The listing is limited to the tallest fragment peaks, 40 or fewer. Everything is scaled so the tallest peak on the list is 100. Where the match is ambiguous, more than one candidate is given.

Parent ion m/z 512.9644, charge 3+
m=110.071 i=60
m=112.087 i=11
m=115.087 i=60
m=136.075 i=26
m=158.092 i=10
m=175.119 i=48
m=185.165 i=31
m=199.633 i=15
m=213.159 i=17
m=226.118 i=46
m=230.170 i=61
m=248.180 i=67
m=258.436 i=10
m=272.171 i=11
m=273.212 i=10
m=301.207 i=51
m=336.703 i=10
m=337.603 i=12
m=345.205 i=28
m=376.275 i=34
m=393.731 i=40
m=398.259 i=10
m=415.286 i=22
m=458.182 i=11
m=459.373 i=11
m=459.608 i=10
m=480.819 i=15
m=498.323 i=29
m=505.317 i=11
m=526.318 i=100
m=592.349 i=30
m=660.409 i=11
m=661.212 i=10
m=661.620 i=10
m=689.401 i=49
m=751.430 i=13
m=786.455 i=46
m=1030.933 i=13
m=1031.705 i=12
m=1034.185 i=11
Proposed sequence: (tmt)-APQPQPPSEK(tmt) [very high, 99%]
Modified residues: a TMT 6/10/11-plex tag on the N-terminus and a TMT 6/10/11-plex tag on K10
Calculated monoisotopic mass: 1535.8713 Da
Share of listed intensity explained: 52%
Backbone bonds with an ion: 8 of 9
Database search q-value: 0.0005
Order taken from the database: P4-Q5
Interpreted peaks:
mz,ion
526.318,b3
230.170,cleaved tag
301.207,b1
689.401,y4
786.455,y5
226.118,internal PQ
393.731,y5(2+)
376.275,y1
592.349,y3
498.323,a3
345.205,y4(2+)
751.430,b5
505.317,y2
273.212,a1
398.259,b2

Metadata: The sample analysed here came from Mus musculus. Cleaved with trypsin. Mass spectrometer: Q Exactive. Fragmentation method: HCD.